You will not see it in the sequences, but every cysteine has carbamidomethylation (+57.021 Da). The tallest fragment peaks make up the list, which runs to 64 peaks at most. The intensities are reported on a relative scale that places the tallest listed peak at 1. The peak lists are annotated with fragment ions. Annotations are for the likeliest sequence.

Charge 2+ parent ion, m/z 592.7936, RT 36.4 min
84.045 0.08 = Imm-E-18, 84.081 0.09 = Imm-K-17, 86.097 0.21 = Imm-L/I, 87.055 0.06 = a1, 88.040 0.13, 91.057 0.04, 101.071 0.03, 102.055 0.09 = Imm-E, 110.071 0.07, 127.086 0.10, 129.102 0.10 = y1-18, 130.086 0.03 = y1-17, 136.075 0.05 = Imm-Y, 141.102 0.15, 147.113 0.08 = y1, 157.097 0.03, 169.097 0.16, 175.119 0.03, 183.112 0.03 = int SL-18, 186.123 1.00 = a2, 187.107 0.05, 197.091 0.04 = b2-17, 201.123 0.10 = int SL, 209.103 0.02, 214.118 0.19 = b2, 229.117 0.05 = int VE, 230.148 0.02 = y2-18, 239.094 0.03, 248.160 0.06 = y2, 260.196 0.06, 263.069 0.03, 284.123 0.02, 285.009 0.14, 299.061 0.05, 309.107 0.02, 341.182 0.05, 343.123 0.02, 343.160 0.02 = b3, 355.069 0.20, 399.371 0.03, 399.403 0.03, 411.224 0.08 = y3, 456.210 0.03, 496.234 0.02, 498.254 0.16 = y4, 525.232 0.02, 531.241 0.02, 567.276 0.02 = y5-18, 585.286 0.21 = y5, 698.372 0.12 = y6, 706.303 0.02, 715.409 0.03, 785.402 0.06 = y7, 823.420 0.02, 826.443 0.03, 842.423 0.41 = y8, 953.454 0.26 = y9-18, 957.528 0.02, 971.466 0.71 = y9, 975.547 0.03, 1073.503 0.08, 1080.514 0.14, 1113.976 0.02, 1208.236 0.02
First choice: NVEGSLSSYTK (99%)
Elemental formula: C50H81N13O20; Intensity explained: 69%; Bond coverage: 9 of 10; Species: Schistosoma mansoni

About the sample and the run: The biological source of the sample is Schistosoma mansoni. Dissected worm fragments were sonicated, denatured with RapiGest, reduced, alkylated and trypsin-digested; 700 ng of peptides per run were separated over a 90 min gradient on a Q Exactive HF in positive mode with Top16 DDA. Experimental condition: material: esophageal fragment of adult worm; time: adult, 45 days after mouse infection. Digestion was done with trypsin. MS used: Q Exactive HF.